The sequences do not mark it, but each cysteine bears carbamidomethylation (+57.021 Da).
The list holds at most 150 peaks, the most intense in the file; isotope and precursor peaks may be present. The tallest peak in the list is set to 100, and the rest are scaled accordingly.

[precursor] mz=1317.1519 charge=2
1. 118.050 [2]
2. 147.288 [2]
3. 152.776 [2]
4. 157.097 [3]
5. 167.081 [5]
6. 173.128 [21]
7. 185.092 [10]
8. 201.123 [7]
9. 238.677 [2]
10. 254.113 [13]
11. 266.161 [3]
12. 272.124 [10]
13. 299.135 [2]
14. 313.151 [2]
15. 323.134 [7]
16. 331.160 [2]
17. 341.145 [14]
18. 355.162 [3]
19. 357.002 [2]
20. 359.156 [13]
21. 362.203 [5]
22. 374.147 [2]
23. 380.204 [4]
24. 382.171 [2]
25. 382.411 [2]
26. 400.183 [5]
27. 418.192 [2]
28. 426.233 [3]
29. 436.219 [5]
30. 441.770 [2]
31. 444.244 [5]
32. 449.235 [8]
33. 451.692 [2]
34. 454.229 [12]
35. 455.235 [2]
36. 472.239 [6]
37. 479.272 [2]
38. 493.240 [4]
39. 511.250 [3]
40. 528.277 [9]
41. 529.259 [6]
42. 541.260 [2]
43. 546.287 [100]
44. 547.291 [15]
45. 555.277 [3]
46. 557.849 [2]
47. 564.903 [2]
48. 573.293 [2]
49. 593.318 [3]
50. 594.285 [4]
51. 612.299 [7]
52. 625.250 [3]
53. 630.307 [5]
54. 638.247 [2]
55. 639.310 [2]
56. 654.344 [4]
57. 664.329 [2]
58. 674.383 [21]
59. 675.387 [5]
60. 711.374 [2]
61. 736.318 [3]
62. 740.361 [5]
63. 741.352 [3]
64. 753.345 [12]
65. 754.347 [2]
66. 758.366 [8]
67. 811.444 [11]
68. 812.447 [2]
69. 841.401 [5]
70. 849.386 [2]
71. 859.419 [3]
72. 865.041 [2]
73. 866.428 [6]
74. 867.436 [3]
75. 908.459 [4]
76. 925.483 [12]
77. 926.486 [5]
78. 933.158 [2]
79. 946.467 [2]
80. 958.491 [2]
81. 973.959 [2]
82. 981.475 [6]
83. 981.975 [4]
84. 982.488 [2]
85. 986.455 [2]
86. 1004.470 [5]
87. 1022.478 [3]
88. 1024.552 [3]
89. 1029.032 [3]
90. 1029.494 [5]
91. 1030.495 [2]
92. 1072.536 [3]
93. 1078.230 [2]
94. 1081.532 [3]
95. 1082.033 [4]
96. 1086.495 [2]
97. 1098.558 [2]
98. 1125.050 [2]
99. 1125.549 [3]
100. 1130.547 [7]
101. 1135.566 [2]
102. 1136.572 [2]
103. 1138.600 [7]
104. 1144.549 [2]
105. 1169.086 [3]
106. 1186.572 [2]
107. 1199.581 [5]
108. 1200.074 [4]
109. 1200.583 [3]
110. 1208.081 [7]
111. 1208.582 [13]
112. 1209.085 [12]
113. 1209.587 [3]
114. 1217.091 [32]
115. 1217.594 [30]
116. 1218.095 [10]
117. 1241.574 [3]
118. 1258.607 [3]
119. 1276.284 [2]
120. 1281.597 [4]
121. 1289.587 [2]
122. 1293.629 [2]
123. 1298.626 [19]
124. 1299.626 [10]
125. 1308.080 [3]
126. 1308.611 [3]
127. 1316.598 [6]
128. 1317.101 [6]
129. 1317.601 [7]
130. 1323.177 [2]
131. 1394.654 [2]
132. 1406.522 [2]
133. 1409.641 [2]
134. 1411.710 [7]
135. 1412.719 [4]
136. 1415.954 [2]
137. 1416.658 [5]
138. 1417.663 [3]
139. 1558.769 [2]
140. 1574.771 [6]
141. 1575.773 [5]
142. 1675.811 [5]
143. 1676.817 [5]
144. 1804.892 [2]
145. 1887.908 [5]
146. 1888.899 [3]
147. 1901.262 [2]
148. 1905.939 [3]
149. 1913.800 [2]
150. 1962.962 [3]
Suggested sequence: TVPSSSLGTQTYICNVNHKPSNTK
Chance of being right: 99%
Formula: C111H181N33O39S
Theoretical neutral mass: 2632.2915 Da
Share of listed intensity explained: 66%
Cleavages seen: 16 of 23
Residues the ladder does not order: T1-V2, P3-S4, S6-L7, G8-Q10, N22-K24
Marked peaks: 157.10 is internal-PS-CO; 167.08 is internal-PS-H2O; 173.13 is a2; 185.09 is internal-PS; 201.12 is b2; 254.11 is internal-PSS-H2O; 266.16 is internal-HK; 272.12 is internal-PSS; 299.14 is internal-PSN; 313.15 is internal-TQT-H2O; 331.16 is internal-TQT; 359.16 is internal-PSSS; 362.20 is y3; 374.15 is internal-CNV; 380.20 is internal-NHK; 400.18 is internal-PSNT; 444.24 is a5; 449.24 is y4; 454.23 is b5-H2O; 455.24 is b5-H2O 13C; 472.24 is b5; 479.27 is internal-VNHK; 528.28 is y5-H2O; 529.26 is y5-NH3; 541.26 is b6-H2O; 546.29 is y5; 547.29 is y5 13C; 654.34 is b7-H2O; 674.38 is y6; 675.39 is y6 13C; 811.44 is y7; 812.45 is y7 13C; 908.46 is y8-NH3; 925.48 is y8; 926.49 is y8 13C; 958.49 is b10; 981.48 is y17++; 981.98 is y17++ 13C; 1024.55 is y9; 1072.54 is y19-H2O++; 1081.53 is y19++; 1082.03 is y19++ 13C; 1125.05 is y20++; 1125.55 is y20++ 13C; 1138.60 is y10; 1208.08 is y22-H2O++; 1208.58 is y22-NH3++; 1209.09 is y22-NH3++ 13C; 1209.59 is y22-NH3++ 13C2; 1217.09 is y22++; 1217.59 is y22++ 13C; 1218.10 is y22++ 13C2; 1281.60 is y11-NH3; 1298.63 is y11; 1299.63 is y11 13C; 1411.71 is y12; 1412.72 is y12 13C; 1574.77 is y13; 1575.77 is y13 13C; 1675.81 is y14; 1676.82 is y14 13C; 1887.91 is y16-NH3; 1888.90 is y16-NH3 13C

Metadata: Sample origin: Homo sapiens. Experimental condition: clinical group: histologically normal; time: adult; material: lung; extract: basic reversed-phase peptide fractionation; method: basic reversed-phase fractionation, LTQ Orbitrap Velos; fraction: 12. MS2 fragmentation method: HCD.